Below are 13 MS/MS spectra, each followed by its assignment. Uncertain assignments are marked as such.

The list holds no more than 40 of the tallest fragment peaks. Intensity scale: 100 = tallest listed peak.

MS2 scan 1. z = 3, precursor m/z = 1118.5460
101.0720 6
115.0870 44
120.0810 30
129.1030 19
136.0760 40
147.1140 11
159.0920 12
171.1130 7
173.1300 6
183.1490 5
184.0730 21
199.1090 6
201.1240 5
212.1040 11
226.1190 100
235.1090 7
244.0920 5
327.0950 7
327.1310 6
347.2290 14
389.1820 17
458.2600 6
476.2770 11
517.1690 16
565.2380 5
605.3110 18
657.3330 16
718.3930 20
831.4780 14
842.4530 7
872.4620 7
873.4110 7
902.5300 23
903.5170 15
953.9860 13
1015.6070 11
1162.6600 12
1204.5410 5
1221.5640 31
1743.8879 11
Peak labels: y1 +K (147.1140) | y3 +SL (347.2290) | y4 +E (476.2770) | y5 +E (605.3110) | y6 +L (718.3930) | y7 +L (831.4780) | y8 +A (902.5300) | y9 +L (1015.6070) | y10 +F (1162.6600) | y16 (1743.8879) | y16++ (872.4620) | y17++ +Y (953.9860) | b5 (657.3330) | b7 +TD (873.4110) | b10 +FSN (1221.5640) | y1-H2O (129.1030) | y4-H2O (458.2600) | b10-NH3 (1204.5410) | internal-PT-CO (171.1130) | internal-VT-CO (173.1300) | internal-PT (199.1090) | internal-VT (201.1240) | internal-NP (212.1040) | internal-PQ (226.1190) | internal-FS (235.1090) | internal-DQ (244.0920) | internal-PND (327.1310) | internal-PQY (389.1820) | Q immonium (101.0720) | F immonium (120.0810) | Y immonium (136.0760) | W immonium (159.0920)
Leading candidate: KWDQVTDFSNPQYPTGPNDFLALLEESLK selected as M+1 (0.70); KWDQVTDFSNPQ[Deamidated]YPTGPNDFLALLEESLK (0.20)

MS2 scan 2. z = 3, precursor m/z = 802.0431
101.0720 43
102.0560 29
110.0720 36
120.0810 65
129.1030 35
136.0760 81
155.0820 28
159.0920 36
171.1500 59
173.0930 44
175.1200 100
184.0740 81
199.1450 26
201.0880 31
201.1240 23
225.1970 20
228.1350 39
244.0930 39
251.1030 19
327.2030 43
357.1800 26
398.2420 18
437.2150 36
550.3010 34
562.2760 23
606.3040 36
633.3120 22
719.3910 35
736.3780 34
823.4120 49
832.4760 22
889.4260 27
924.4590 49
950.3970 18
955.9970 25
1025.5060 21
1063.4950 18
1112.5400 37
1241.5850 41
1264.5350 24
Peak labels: y1 +R (175.1200) | y3 +FD (437.2150) | y4 +L (550.3010) | y5 +W (736.3780) | y6 +S (823.4120) | y7 +T (924.4590) | y8 +T (1025.5060) | y9 +S (1112.5400) | y10 +E (1241.5850) | b2 +VV (199.1450) | b3 +Q (327.2030) | b4 +A (398.2420) | b8 (950.3970) | b9 +L (1063.4950) | a2 (171.1500) | internal-VQ (228.1350) | Q immonium (101.0720) | E immonium (102.0560) | F immonium (120.0810) | Y immonium (136.0760) | W immonium (159.0920)
Leading candidate: VVQAYDC[Carbamidomethyl]NLVESTTSWLFDR selected as M+1 (0.95); VVQAYDC[Carbamidomethyl]N[Deamidated]LVESTTSWLFDR (0.05)

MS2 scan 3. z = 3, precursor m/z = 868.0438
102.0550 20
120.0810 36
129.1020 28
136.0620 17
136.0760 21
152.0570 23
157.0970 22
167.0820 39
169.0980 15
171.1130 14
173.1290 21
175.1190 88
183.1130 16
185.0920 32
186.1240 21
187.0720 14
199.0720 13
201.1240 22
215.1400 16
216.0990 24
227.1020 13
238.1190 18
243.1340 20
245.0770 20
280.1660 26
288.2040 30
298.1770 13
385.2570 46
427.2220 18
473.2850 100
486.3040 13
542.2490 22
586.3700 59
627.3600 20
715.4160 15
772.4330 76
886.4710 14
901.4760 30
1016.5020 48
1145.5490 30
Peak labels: y1 +R (175.1190) | y2 +L (288.2040) | y4 +GQ (473.2850) | y5 +I (586.3700) | y6 +E (715.4160) | y7 +G (772.4330) | y8 +E (901.4760) | y9 +D (1016.5020) | y10 +E (1145.5490) | b2 +TN (216.0990) | b2-NH3 (199.0720) | internal-PS-CO (157.0970) | internal-PS-H2O (167.0820) | internal-IG (171.1130) | internal-SL-CO (173.1290) | internal-SL-H2O (183.1130) | internal-PS (185.0920) | internal-EG (187.0720) | internal-SL (201.1240) | internal-LE-CO (215.1400) | internal-LE (243.1340) | internal-ED (245.0770) | internal-LPS-H2O (280.1660) | internal-LPS (298.1770) | internal-PSLE (427.2220) | internal-PSLED (542.2490) | E immonium (102.0550)
Leading candidate: TNGDSTESSS[Phospho]LPSLEDEGEIGQLR selected as M+1 (0.25); TNGDSTESSSLPS[Phospho]LEDEGEIGQLR selected as M+1 (0.20); TNGDS[Phospho]TESSSLPSLEDEGEIGQLR selected as M+1 (0.15); TNGDSTES[Phospho]SSLPSLEDEGEIGQLR selected as M+1 (0.10)

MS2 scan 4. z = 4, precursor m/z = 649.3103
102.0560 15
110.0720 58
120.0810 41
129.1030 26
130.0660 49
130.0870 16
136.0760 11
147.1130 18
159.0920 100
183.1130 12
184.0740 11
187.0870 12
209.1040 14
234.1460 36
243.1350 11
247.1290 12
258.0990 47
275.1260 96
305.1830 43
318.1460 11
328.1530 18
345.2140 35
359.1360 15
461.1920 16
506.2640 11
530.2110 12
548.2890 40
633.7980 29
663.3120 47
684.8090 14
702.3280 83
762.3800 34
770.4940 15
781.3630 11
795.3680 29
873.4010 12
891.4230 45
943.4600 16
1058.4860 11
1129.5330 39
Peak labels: y1 +K (147.1130) | y2 +S (234.1460) | y3 +A (305.1830) | y5 +GW (548.2890) | y6 +D (663.3120) | y7 +V (762.3800) | y8 +E (891.4230) | b2 +HH (275.1260) | b4 +AD (461.1920) | b13++ (702.3280) | b14++ +W (795.3680) | y1-H2O (129.1030) | y1-NH3 (130.0870) | b3-H2O (328.1530) | b5-H2O (530.2110) | a2 (247.1290) | internal-HA (209.1040) | internal-LE (243.1350) | internal-DGW (359.1360) | E immonium (102.0560) | H immonium (110.0720) | F immonium (120.0810) | W immonium (159.0920)
Leading candidate: HHADSPGSVRPFDWLEVDGWASK selected as M+1 (0.99)

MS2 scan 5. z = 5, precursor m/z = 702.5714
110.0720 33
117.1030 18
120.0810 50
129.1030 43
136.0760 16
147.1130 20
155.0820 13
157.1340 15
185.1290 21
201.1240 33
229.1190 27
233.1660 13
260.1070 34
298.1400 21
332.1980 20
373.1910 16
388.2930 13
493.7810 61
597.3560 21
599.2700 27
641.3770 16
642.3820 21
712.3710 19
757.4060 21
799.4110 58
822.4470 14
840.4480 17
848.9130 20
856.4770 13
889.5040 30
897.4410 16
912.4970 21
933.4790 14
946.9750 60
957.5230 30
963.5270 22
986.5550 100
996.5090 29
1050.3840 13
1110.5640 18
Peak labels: y1 +K (147.1130) | y3 +LK (388.2930) | y8 (889.5040) | y9 +P (986.5550) | y9++ (493.7810) | b2 +VC[Carbamidomethyl] (260.1070) | b3 +I (373.1910) | b15++ (848.9130) | b16++ +P (897.4410) | b17++ +V (946.9750) | b18++ +V (996.5090) | b20++ +ID (1110.5640) | y1-H2O (129.1030) | internal-PG (155.0820) | internal-SL (201.1240) | internal-ID (229.1190) | internal-PGSLED (599.2700) | H immonium (110.0720)
Leading candidate: VC[Carbamidomethyl]IIHSLSMESPGREPVVIDLSTPGSLEDLKK selected as M+2 (0.90)

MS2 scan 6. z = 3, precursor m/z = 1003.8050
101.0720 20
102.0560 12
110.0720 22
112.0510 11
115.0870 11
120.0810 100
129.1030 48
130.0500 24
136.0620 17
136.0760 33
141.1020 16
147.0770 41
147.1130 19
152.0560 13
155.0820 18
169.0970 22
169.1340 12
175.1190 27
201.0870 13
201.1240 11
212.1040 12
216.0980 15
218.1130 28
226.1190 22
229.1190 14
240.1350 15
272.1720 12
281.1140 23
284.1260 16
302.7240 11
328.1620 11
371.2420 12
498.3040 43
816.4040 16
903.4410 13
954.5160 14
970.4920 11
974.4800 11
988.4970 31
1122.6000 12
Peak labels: y1 +K (147.1130) | y10 (988.4970) | b4 (498.3040) | y1-H2O (129.1030) | y8-H2O (816.4040) | y10-H2O (970.4920) | Q immonium (101.0720) | E immonium (102.0560)
Leading candidate: LRIDPQDATGKDVSDS[Phospho]ELPGTSAVAEEK selected as M+1 (0.25); LRIDPQDATGKDVS[Phospho]DSELPGTSAVAEEK selected as M+1 (0.20); LRIDPQDAT[Phospho]GKDVSDSELPGTSAVAEEK selected as M+1 (0.05)

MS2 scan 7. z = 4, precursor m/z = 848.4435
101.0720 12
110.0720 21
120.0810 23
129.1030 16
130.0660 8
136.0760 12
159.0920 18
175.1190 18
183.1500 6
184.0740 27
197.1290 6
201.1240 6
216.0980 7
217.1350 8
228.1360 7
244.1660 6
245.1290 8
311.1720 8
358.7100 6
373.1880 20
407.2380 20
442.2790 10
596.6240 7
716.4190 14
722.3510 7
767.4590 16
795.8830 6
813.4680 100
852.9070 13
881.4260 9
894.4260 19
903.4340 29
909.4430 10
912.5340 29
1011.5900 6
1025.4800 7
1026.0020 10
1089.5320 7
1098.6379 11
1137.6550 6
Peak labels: y1 +R (175.1190) | y6 (716.4190) | y6++ (358.7100) | y7 +P (813.4680) | y7++ (407.2380) | y8 +V (912.5340) | y9 +V (1011.5900) | y10 +S (1098.6379) | b2 +LN (228.1360) | b9 (909.4430) | b14++ (722.3510) | b15++ +F (795.8830) | b16++ +N (852.9070) | b17++ +T (903.4340) | b19++ +PF (1025.4800) | b20++ +Q (1089.5320) | b17-H2O++ (894.4260) | internal-VP (197.1290) | internal-LS (201.1240) | internal-NT (216.0980) | internal-PF-CO (217.1350) | internal-PF (245.1290) | internal-PFQ (373.1880) | Q immonium (101.0720) | H immonium (110.0720) | F immonium (120.0810)
Leading candidate: LNGVHTASEPQTHAFNTPFQLSVVPPSMLLR selected as M+2 (0.90)

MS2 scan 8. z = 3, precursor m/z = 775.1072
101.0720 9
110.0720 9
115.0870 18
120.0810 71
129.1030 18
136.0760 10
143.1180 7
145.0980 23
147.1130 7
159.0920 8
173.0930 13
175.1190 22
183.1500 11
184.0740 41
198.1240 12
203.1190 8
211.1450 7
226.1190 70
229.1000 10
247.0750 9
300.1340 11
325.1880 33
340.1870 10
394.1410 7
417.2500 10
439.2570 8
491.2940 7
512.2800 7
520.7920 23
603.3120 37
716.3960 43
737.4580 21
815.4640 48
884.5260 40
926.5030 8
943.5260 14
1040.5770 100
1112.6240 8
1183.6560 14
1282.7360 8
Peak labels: y1 +R (175.1190) | y3 +LE (417.2500) | y5 +GE (603.3120) | y6 +L (716.3960) | y7 +V (815.4640) | y8 +Q (943.5260) | y9 +P (1040.5770) | y9++ (520.7920) | b7 (737.4580) | b8 +F (884.5260) | b9++ +P (491.2940) | b10 +M (1112.6240) | b11 +A (1183.6560) | b12 +V (1282.7360) | y8-NH3 (926.5030) | y9-NH3++ (512.2800) | internal-IP-CO (183.1500) | internal-PQ-CO (198.1240) | internal-IP (211.1450) | internal-PQ (226.1190) | internal-PM (229.1000) | internal-VPQ (325.1880) | internal-PIE (340.1870) | internal-PIEV (439.2570) | Q immonium (101.0720) | F immonium (120.0810)
Leading candidate: KGIPIEVFPMAVPQVLGELER selected as M+1 (0.99)

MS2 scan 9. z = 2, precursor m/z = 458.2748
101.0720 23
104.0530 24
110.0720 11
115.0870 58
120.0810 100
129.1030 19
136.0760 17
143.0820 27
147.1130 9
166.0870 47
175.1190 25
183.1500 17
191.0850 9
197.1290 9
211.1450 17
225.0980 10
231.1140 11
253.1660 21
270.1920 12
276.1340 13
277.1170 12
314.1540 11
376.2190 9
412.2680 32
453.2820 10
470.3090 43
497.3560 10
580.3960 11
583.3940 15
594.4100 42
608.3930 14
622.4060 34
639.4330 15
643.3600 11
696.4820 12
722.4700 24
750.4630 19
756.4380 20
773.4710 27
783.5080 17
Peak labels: y1 +F (166.0870) | y6 (773.4710) | b2 +AA (143.0820) | b4 +LR (412.2680) | b6 +PL (622.4060) | b7 +Q (750.4630) | y2-H2O (276.1340) | y2-NH3 (277.1170) | y5-NH3 (643.3600) | y6-NH3 (756.4380) | a2 (115.0870) | a6 (594.4100) | a7 (722.4700) | internal-PL-CO (183.1500) | internal-PL (211.1450) | internal-LR (270.1920) | Q immonium (101.0720) | F immonium (120.0810)
Leading candidate: AALRPLQF (0.95)

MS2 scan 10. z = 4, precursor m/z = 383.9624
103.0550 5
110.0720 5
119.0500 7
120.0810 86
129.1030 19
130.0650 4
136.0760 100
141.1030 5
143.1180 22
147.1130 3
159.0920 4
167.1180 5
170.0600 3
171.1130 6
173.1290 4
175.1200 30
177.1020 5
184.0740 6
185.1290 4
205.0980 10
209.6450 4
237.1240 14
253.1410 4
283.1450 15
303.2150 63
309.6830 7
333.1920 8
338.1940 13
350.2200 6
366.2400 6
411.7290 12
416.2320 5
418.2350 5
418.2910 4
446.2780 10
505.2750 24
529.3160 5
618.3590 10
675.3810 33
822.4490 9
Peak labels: y1 +R (175.1200) | y2 +K (303.2150) | y4 +SD (505.2750) | y4++ (253.1410) | y5 +L (618.3590) | y5++ (309.6830) | y6 +G (675.3810) | y6++ (338.1940) | y7 +F (822.4490) | y7++ (411.7290) | b3 +KFG (333.1920) | b4 +I (446.2780) | b5-H2O (529.3160) | internal-GI-CO (143.1180) | internal-GI (171.1130) | internal-FG-CO (177.1020) | internal-FG (205.0980) | F immonium (120.0810) | Y immonium (136.0760)
Leading candidate: KFGITYFGLSDKR selected as M+1 (0.99)

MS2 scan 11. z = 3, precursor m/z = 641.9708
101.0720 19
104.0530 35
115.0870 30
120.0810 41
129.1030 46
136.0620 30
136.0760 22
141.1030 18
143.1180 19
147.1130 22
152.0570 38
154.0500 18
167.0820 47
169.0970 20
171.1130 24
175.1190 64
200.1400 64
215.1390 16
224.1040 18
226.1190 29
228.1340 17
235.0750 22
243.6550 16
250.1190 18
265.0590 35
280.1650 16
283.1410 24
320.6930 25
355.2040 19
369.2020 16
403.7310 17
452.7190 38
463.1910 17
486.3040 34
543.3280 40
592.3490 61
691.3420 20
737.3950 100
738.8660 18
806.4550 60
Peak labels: -
Leading candidate: unknown

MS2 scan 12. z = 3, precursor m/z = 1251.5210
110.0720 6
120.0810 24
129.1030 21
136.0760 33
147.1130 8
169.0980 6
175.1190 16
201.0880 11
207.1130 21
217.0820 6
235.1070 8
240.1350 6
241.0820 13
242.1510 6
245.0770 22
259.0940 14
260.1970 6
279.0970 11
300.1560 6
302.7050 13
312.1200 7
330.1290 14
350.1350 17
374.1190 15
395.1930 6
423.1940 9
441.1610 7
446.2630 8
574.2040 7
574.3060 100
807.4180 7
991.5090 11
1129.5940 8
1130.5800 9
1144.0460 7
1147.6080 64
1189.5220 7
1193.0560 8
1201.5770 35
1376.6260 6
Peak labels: y1 +R (175.1190) | y7 (807.4180) | y10 +PRS (1147.6080) | y10++ (574.3060) | b2 +AY (235.1070) | b3 +D (350.1350) | y10-H2O (1129.5940) | y10-NH3 (1130.5800) | a2 (207.1130) | internal-EA (201.0880) | internal-DE-CO (217.0820) | internal-EE-H2O (241.0820) | internal-ALG (242.1510) | internal-DE (245.0770) | internal-EE (259.0940) | internal-YD (279.0970) | internal-LAD (300.1560) | internal-EEA-H2O (312.1200) | internal-EEA (330.1290) | internal-DEE (374.1190) | F immonium (120.0810) | Y immonium (136.0760)
Leading candidate: AYDEEEALGLADLAEDS[Phospho]EEEDDDPRSPMIGSFR selected as M+1 (0.60)

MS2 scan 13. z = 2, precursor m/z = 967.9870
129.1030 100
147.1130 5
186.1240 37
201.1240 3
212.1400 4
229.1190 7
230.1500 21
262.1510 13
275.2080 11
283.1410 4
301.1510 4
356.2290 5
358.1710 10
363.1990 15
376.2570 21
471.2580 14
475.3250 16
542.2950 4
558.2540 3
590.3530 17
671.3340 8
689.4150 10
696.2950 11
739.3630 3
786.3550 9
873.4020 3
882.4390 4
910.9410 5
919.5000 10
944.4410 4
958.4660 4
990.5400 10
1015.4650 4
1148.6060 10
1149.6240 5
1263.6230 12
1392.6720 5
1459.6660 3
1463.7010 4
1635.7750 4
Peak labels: y1 +K (147.1130) | y2 +K (275.2080) | y3 +T (376.2570) | y4 +V (475.3250) | y5 +D (590.3530) | y6 +V (689.4150) | y8 +TE (919.5000) | y9 +A (990.5400) | y11 +SA (1148.6060) | y12 +D (1263.6230) | y13 +E (1392.6720) | y14 +A (1463.7010) | y16 +GD (1635.7750) | y17++ +K (882.4390) | y18++ +G (910.9410) | b4 (356.2290) | b5 +D (471.2580) | b6 +A (542.2950) | b7 +E (671.3340) | b8 +D (786.3550) | b9 +S (873.4020) | b10 +A (944.4410) | b11 +A (1015.4650) | b15 (1459.6660) | y1-H2O (129.1030) | p-H2O++ (958.4660) | internal-GK (186.1240) | internal-VT (201.1240) | internal-TK-H2O (212.1400) | internal-EV (229.1190) | internal-TK (230.1500) | internal-KGD (301.1510) | internal-GKGD (358.1710)
Leading candidate: IGKGDAEDSAATEVDVTKK selected as M+1 (0.99)

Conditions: Source organism: Neurospora crassa. Enzyme used for proteolysis: trypsin. These spectra were measured on Q Exactive.